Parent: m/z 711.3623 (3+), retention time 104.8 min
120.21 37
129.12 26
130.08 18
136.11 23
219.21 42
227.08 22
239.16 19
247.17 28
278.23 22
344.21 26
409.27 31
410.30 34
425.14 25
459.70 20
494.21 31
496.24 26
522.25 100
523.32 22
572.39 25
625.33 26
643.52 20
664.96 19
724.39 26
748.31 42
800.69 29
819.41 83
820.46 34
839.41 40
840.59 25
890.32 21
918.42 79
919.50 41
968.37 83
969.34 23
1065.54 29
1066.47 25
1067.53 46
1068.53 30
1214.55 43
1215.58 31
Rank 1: THLGIPEAVFVEDVEAFMK
P(correct): 99%
Alternative assignments: none found
Modifications: none | Monoisotopic mass: 2131.0660 Da | Cleavages seen: 14 of 18 | Protein's organism: Xenopus laevis
Identified fragments: b5 (522.25) | b8 (819.41) | y8 (968.37) | b9 (918.42) | y9 (1067.53) | y10 (1214.55) | b7 (748.31) | b9 13C (919.50) | y7 (839.41) | b8 13C (820.46) | b8++ (410.30) | y10 13C (1215.58) | b4 (409.27) | y9 13C (1068.53) | b10 (1065.54) | y1-H2O (129.12) | y6 (724.39) | y4 (496.24) | y5 (625.33) | y3 (425.14) | y7 13C (840.59) | y8 13C (969.34) | b5 13C (523.32) | y2 (278.23) | b9++ (459.70) | b2 (239.16)

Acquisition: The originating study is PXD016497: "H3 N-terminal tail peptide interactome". In terms of species, the sample is from Xenopus laevis. Sample details: material: egg extract; extract: biotinylated H3.3 N-terminal tail peptide pull-down, streptavidin beads. The protein sample was treated with trypsin for digestion. Fragment spectra were generated by HCD and measured on Orbitrap Fusion. Fragment tolerance: 0.5 m/z.